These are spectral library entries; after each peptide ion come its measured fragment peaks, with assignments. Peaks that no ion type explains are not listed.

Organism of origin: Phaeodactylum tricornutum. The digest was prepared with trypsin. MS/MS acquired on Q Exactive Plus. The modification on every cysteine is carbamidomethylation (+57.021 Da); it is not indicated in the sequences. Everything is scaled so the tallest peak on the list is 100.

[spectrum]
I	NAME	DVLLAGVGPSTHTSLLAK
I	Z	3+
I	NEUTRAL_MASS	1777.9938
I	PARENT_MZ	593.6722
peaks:
127.086  12 = internal-GP-CO
129.102  64 = y1-H2O
130.086  18 = y1-NH3
147.112  28 = y1
155.081  6 = internal-GP
157.097  6 = internal-GV
157.133  15 = internal-LA-CO
185.128  11 = internal-LA
187.107  100 = a2
199.180  23 = internal-LL-CO
200.139  23 = y2-H2O
201.123  12 = y2-NH3
215.102  91 = b2
218.149  23 = y2
227.175  18 = internal-LL
228.134  21 = internal-AGV
242.149  16 = internal-LAG
285.156  6 = internal-AGVG
313.222  8 = y3-H2O
328.186  45 = b3
331.233  7 = y3
341.218  5 = internal-LAGV
441.272  7 = b4
527.798  20 = y10^2
531.347  6 = y5
547.306  10 = y11-H2O^2
556.308  50 = y11^2
605.840  5 = y12^2
632.397  13 = y6
634.352  9 = y13^2
669.870  10 = y14^2
769.455  12 = y7
870.498  7 = y8
957.538  8 = y9
1054.587  14 = y10
1111.614  24 = y11
Reliability: firm, 99%

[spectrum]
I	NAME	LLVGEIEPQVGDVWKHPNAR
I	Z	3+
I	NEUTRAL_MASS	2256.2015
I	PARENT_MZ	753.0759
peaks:
157.096  11 = internal-VG
159.076  5 = internal-GE-CO
159.091  9 = imm W
175.118  18 = y1
185.164  12 = internal-LV-CO
187.071  14 = internal-GE
198.123  5 = internal-PQ-CO
199.180  100 = a2
213.159  7 = internal-LV
215.137  12 = internal-EI-CO
226.118  35 = internal-PQ
227.174  94 = b2
243.132  16 = internal-EI
270.180  6 = internal-LVG
286.138  26 = internal-VGE
300.154  23 = internal-GEI
325.186  13 = internal-PQV
326.241  4 = b3
337.149  14 = internal-EPQ-H2O
355.161  5 = internal-EPQ
399.223  11 = internal-LVGE
429.194  11 = internal-GEIE
457.250  79 = y4
484.311  4 = a5
497.233  14 = internal-PQVGD
512.303  5 = b5
594.308  59 = y5
639.838  11 = y11^2
695.356  6 = y12-NH3^2
703.865  5 = y12^2
722.404  19 = y6
743.878  6 = y13-NH3^2
807.907  18 = y14-H2O^2
816.912  15 = y14^2
873.457  10 = y15^2
908.483  21 = y7
966.487  24 = y17^2
1007.547  24 = y8
1016.022  10 = y18^2
1122.575  8 = y9
1179.597  42 = y10
1278.671  19 = y11
1406.719  5 = y12
1407.724  5 = y12+i
1503.775  38 = y13
Reliability: firm, 99%